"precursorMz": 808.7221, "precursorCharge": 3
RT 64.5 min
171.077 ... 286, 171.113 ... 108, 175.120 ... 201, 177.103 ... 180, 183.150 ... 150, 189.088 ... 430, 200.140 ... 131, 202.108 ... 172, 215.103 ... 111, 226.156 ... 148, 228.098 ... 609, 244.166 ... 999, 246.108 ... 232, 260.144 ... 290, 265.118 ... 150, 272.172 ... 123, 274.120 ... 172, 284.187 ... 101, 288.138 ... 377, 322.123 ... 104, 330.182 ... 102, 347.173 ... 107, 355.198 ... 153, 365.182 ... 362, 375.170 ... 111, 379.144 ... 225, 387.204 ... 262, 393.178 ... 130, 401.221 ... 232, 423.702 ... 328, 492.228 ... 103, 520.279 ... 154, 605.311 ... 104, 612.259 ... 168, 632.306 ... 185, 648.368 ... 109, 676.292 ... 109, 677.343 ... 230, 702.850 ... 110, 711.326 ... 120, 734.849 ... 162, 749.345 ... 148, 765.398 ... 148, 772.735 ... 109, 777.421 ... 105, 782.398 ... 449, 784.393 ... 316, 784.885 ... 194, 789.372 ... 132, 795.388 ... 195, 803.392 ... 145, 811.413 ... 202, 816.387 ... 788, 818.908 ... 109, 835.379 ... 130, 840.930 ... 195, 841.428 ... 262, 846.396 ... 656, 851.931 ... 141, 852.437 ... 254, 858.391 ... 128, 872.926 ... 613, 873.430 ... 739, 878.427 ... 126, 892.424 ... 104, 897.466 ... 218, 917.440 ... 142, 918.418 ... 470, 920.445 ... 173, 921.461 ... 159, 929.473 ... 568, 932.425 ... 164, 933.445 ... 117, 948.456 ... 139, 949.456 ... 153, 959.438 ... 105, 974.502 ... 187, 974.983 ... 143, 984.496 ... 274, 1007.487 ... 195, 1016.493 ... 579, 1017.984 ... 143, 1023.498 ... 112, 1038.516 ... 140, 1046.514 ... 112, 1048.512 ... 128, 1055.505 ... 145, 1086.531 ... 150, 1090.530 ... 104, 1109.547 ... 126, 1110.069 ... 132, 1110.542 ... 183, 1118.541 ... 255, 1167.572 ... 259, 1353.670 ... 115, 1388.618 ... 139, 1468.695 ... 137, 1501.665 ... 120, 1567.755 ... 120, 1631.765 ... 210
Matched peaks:
b2-H2O 171.08
b2 189.09
y2-H2O 226.16
b3-H2O 228.10
y2 244.17
b3 246.11
y3-H2O 355.20
a4 365.18
b4-H2O 375.17
int GFC(+71.04) 379.14
b4 393.18
int C(+71.04)LI 401.22
int GFC(+71.04)L 492.23
y4 520.28
y5 648.37
y11(2+) 677.34
y12-CH4SO(2+) 702.85
y12(2+) 734.85
y13(2+) 816.39
y14-CH4SO(2+) 840.93
y14-CH4SO(2+)+i 841.43
y14(2+) 872.93
y14(2+)+i 873.43
y15-CH4SO(2+) 897.47
y15(2+) 929.47
y16-CH4SO(2+) 984.50
y16-H2O(2+) 1007.49
y16(2+) 1016.49
y8 1038.52
y18-H2O(2+) 1109.55
y18(2+) 1118.54
y9 1167.57
y11 1353.67
y12 1468.70
b13 1501.67
y13 1631.77
Candidate peptides:
1) STGFC(+71.04)LIYDSVEDM(+15.99)KKFEPK [0.90]
PTMs: propionamide on C5 and oxidation on M14
Calculated monoisotopic mass: 2423.1389 Da
Error: +2.3 ppm
Cleavages seen: 14 of 19
Organism: Ectocarpus siliculosus
Precursor neutral mass: 2423.144 Da
Stretches of unproven order: S1-T2, S10-V11, M14-K15, F17-E18, P19-K20

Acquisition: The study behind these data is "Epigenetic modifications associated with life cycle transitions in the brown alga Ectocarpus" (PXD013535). Origin (species): Ectocarpus siliculosus. Digestion was done with trypsin. Setup: Q Exactive HF-X, HCD.